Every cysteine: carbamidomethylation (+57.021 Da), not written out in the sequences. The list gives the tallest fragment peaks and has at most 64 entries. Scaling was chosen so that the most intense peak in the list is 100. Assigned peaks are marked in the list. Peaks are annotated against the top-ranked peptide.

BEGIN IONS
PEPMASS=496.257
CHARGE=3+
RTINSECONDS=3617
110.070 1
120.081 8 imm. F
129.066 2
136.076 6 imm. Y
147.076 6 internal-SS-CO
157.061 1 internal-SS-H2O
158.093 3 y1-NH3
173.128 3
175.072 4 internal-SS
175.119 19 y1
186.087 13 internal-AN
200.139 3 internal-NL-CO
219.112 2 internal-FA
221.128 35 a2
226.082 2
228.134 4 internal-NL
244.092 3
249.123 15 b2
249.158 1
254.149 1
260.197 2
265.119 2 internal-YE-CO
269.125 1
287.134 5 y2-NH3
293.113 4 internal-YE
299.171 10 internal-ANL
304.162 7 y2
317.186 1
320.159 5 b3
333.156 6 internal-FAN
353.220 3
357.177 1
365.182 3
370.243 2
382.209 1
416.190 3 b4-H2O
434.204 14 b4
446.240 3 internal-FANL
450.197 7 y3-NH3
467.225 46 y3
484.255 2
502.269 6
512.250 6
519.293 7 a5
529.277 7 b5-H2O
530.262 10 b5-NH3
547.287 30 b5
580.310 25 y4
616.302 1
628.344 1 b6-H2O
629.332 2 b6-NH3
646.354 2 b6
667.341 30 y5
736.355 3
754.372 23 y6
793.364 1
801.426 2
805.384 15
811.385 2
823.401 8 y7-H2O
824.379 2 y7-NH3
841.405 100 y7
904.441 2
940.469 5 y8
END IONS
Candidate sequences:
  TFANLVSSSLYER (99%)
Calculated mass: 1485.7464 Da
Share of listed intensity explained: 88%
Bonds covered: 11 of 12
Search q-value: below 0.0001
Protein: Proteasome component PUP3 (SMACR_04582, A0A8S9A1E6)
Protein positions: 72-84
Stretches of unproven order: T1-F2

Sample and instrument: Taxonomy: Sordaria macrospora. Sample conditions: strain: R19027 (wild type); genotype: wild type; genome: PRJNA391581; material: mycelium; time: 7 days; medium: BMM liquid medium; method: trypsin digestion, pH 8. Proteins were digested with trypsin.